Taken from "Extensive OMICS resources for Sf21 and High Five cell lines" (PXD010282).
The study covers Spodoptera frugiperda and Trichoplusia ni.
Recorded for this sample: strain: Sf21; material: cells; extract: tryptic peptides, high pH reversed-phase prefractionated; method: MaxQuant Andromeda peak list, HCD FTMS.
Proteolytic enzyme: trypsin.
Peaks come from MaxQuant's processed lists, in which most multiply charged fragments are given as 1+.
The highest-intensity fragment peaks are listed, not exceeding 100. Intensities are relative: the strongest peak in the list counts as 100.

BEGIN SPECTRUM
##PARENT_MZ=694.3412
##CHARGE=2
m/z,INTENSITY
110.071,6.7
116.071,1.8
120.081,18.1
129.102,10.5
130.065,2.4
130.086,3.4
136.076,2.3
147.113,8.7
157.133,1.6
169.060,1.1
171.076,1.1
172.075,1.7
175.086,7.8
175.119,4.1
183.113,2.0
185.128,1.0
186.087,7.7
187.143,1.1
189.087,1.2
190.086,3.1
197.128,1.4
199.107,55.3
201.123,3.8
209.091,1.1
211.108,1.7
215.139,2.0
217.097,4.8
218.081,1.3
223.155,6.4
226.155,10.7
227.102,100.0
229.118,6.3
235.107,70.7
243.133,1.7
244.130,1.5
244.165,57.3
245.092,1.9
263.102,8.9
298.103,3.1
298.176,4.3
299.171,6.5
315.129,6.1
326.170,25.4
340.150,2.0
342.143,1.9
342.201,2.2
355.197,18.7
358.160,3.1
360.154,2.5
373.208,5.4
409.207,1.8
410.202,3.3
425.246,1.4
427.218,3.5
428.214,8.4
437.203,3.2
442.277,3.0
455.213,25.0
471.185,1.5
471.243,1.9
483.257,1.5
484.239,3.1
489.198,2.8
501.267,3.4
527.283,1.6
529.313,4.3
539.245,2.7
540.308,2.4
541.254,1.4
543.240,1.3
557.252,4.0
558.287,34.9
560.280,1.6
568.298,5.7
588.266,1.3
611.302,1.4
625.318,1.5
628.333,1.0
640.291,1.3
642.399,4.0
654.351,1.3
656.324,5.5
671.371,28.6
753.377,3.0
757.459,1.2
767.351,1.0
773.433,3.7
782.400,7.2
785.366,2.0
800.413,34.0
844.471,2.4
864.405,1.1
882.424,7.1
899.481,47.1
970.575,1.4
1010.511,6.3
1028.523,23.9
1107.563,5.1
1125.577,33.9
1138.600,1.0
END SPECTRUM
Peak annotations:
y1 +K	147.113
y2 +P	244.165
y3 +E	373.208
y4 +Q	501.267
y5 +G	558.287
y6 +I	671.371
y7 +E	800.413
y8 +V	899.481
y9 +E	1028.523
y10 +P	1125.577
b2 +DF	263.102
b3 +P	360.154
b4 +E	489.198
b5 +V	588.266
y1-H2O	129.102
y1-NH3	130.086
y2-H2O	226.155
y3-H2O	355.197
y4-H2O	483.257
y4-NH3	484.239
y6-NH3	654.351
y7-H2O	782.400
y9-H2O	1010.511
y10-H2O	1107.563
b2-H2O	245.092
b3-H2O	342.143
b4-H2O	471.185
a2	235.107
internal GQ	186.087
internal PE-CO	199.107
internal EV-CO	201.123
internal PE-H2O	209.091
internal EV-H2O	211.108
internal EI-CO	215.139
internal PE	227.102
internal EV	229.118
internal EI	243.133
internal IGQ	299.171
internal GQE	315.129
internal PEV	326.170
internal EVE-H2O	340.150
internal VEI	342.201
internal EVE	358.160
internal EIGQ	428.214
internal PEVE	455.213
internal EVEI	471.243
internal PEVEI	568.298
internal PEVEIG	625.318
imm. F	120.081
Hits:
1. DFPEVEIGQEPK [99%]
Molecular formula: C62H94N14O22 | Monoisotopic mass: 1386.6667 Da | Precursor error: +0.8 ppm | Matched intensity: 84% | Cleavages seen: 10 of 11 | Source protein: Muscle-specific protein 300 kDa isoform X1 (LOC118265080, A0A9R0F4L3) | Order taken from the database: D1-F2